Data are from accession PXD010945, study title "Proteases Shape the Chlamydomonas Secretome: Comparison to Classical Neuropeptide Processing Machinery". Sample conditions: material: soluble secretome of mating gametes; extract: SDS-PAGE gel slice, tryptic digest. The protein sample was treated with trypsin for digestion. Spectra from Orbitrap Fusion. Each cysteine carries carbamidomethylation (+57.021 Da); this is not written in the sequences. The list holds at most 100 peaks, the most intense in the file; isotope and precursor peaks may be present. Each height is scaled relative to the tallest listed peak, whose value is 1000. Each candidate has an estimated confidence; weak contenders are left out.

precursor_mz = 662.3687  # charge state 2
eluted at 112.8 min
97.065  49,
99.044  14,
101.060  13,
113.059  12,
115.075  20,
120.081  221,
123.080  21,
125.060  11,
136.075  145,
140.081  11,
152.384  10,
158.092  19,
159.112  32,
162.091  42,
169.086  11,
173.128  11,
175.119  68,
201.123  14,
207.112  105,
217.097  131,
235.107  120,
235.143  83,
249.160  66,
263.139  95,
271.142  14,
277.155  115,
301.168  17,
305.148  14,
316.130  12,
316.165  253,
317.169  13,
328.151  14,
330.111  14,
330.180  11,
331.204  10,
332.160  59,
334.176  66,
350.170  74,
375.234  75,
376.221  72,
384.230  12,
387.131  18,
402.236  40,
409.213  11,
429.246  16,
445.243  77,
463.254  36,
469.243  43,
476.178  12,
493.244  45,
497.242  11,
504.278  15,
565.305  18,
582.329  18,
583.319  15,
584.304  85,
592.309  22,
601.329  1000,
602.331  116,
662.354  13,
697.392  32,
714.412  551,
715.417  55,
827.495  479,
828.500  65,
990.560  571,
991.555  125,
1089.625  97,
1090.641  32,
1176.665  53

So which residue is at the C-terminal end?
Arginine, R.

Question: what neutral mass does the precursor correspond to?
From (m/z − 1.00728) × 2 we get 1322.723 Da.

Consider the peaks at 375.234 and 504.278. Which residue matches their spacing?
The residue mass of glutamate (E) is 129.043, which matches the gap of 129.044.

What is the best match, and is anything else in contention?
{"FSVYLIPETVR": "almost certain, 99%"}

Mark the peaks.
m/z 120.081: immonium F
m/z 136.075: immonium Y
m/z 158.092: y1-NH3
m/z 173.128: int TV-CO
m/z 175.119: y1
m/z 201.123: int TV
m/z 207.112: a2
m/z 217.097: b2-H2O
m/z 235.107: b2
m/z 235.143: int VY-CO
m/z 249.160: int YL-CO
m/z 263.139: int VY
m/z 277.155: int YL
m/z 301.168: y5 2+
m/z 316.165: b3-H2O
m/z 317.169: b3-H2O isotope
m/z 328.151: int PET
m/z 332.160: int SVY-H2O
m/z 334.176: b3
m/z 350.170: int SVY
m/z 375.234: y3
m/z 376.221: int VYL
m/z 463.254: int SVYL
m/z 469.243: a4
m/z 497.242: b4
m/z 504.278: y4
m/z 583.319: y5-H2O
m/z 584.304: y5-NH3
m/z 592.309: b5-H2O
m/z 601.329: y5
m/z 602.331: y5 isotope
m/z 697.392: y6-NH3
m/z 714.412: y6
m/z 715.417: y6 isotope
m/z 827.495: y7
m/z 828.500: y7 isotope
m/z 990.560: y8
m/z 991.555: y8 isotope
m/z 1089.625: y9
m/z 1176.665: y10